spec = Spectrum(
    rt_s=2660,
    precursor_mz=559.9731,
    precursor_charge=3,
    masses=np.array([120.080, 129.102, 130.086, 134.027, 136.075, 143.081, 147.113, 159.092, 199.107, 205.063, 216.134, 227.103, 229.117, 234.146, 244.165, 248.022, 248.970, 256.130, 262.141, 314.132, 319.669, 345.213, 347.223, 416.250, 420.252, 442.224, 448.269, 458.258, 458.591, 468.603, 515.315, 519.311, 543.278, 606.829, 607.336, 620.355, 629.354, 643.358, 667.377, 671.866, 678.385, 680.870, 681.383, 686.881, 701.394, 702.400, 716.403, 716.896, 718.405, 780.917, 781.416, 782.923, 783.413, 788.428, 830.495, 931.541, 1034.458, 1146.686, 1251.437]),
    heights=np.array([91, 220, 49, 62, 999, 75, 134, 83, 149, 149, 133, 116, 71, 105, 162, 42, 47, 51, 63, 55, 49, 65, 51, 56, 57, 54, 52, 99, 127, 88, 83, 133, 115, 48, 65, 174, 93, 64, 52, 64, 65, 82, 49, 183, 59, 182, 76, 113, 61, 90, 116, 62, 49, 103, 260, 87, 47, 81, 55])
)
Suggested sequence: AAYPESKTPLTATLSK
ID confidence: almost certain
Precursor mass error: -0.6 ppm
Share of listed intensity explained: 59%
Bond coverage: 11 of 15
Taxon: Homo sapiens
Measured neutral mass: 1676.897 Da
Specificity: one end was not made by the enzyme
Order not fixed by the main ion series: P4-E5, S6-K7, P9-L10
Ion assignments: 136.075 imm Y | 830.495 y8 | 129.102 y1-H2O | 686.881 y13^2+ | 620.355 y6 | 199.107 internal TP | 147.113 y1 | 519.311 y5 | 216.134 y2-H2O | 458.591 y13^3+ iso1 | 227.103 internal PE | 543.278 internal PESKT | 234.146 y2 | 458.258 y13^3+ | 629.354 y12-H2O^2+ | 931.541 y9 | 1146.686 y11 | 716.403 y7-NH3 | 143.081 b2 | 678.385 y13-NH3^2+ | 314.132 internal PES | 442.224 internal PESK | 448.269 y4 | 347.223 y3 | 130.086 y1-NH3

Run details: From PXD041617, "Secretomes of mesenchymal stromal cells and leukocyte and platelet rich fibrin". The specimen is from Homo sapiens. Experimental condition: material: L-PRF conditioned medium; extract: conditioned medium, 3 kDa ultrafiltration. The proteins were cleaved with trypsin. The peptide ions were fragmented by HCD; the mass spectrometer was LTQ Orbitrap Elite.